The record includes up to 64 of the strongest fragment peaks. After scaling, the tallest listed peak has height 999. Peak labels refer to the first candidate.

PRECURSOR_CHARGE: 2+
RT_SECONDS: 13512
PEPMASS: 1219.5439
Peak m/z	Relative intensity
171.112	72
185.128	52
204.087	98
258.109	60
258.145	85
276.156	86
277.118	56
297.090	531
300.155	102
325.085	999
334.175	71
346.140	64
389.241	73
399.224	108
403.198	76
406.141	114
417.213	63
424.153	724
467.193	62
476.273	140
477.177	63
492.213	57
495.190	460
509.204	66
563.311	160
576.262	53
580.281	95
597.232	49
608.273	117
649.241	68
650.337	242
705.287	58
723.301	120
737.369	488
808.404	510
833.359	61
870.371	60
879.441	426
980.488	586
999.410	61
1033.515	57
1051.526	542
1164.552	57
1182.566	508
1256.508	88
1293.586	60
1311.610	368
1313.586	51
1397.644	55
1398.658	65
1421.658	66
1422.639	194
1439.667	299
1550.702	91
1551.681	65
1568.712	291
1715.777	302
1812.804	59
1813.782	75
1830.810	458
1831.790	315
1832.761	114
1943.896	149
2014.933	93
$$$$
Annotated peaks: 171.112 -> int(VA); 185.128 -> int(AL); 258.109 -> int(EQ); 258.145 -> y2-H2O+; 276.156 -> y2+; 277.118 -> int(FE); 297.090 -> a2+; 300.155 -> int(ALD); 325.085 -> b2+; 334.175 -> int(YVA); 389.241 -> y3+; 399.224 -> int(VALD); 406.141 -> b3-H2O+; 424.153 -> b3+; 467.193 -> a4+; 476.273 -> y4+; 477.177 -> b4-H2O+; 495.190 -> b4+; 580.281 -> a5+; 608.273 -> b5+; 650.337 -> y6+; 705.287 -> b6-H2O+; 723.301 -> b6+; 737.369 -> y7+; 808.404 -> y8+; 870.371 -> b7+; 879.441 -> y9+; 980.488 -> y10+; 999.410 -> b8+; 1033.515 -> y11-H2O+; 1051.526 -> y11+; 1164.552 -> y12-H2O+; 1182.566 -> y12+; 1256.508 -> b10+; 1293.586 -> y13-H2O+; 1311.610 -> y13+; 1421.658 -> y14-H2O+; 1422.639 -> y14-NH3+; 1439.667 -> y14+; 1550.702 -> y15-H2O+; 1551.681 -> y15-NH3+; 1568.712 -> y15+; 1715.777 -> y16+; 1812.804 -> y17-H2O+; 1813.782 -> y17-NH3+; 1830.810 -> y17+; 1943.896 -> y18+; 2014.933 -> y19+
Leading candidate: C[Carboxymethyl]YVALDFEQEMATAASSSSLEK
Confidence: very strong
Theoretical neutral mass: 2437.0665 Da; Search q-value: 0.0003; Cleavage: one end was not made by the enzyme

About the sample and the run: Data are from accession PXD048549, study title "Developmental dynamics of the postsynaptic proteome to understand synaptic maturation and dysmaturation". Organisms in this study: Callithrix jacchus and Mus musculus. Sample details: health: normal; time: adult; extract: postsynaptic density fraction. Protease for the digest: trypsin. Setup: Q Exactive HF-X, HCD.